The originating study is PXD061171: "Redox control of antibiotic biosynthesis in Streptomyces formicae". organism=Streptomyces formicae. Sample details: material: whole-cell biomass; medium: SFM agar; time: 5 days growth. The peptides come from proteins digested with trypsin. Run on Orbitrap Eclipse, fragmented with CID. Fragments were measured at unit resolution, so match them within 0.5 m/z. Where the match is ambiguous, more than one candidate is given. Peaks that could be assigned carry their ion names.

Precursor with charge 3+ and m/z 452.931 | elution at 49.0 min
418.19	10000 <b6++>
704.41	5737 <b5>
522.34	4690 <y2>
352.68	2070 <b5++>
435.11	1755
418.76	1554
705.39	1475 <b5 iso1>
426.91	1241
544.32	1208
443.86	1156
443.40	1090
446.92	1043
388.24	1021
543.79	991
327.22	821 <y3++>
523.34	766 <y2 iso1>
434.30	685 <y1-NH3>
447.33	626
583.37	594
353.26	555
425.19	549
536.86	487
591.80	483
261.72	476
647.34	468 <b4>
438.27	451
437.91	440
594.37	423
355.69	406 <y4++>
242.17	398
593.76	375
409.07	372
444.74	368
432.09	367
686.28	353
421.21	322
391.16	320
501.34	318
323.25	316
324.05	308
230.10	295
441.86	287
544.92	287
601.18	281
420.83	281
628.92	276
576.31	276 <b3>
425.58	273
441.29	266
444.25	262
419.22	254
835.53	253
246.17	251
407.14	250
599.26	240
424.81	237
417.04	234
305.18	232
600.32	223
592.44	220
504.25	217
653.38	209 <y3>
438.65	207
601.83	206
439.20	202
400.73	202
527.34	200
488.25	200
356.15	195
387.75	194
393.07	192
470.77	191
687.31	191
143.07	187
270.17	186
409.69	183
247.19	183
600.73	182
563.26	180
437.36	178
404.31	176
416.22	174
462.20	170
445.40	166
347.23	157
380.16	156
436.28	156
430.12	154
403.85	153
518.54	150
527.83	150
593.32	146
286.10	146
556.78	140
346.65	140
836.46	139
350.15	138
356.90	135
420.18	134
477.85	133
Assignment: (tmtpro)-AAEAGMAK(tmtpro), 0.90
Mods: a TMTpro tag on the N-terminus and a TMTpro tag on K8 | Matched intensity: 47% | Backbone bonds with an ion: 4 of 7 | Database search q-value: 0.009 | Species: Streptomyces formicae | Residues whose order the peaks leave open: A1-E3, A7-K8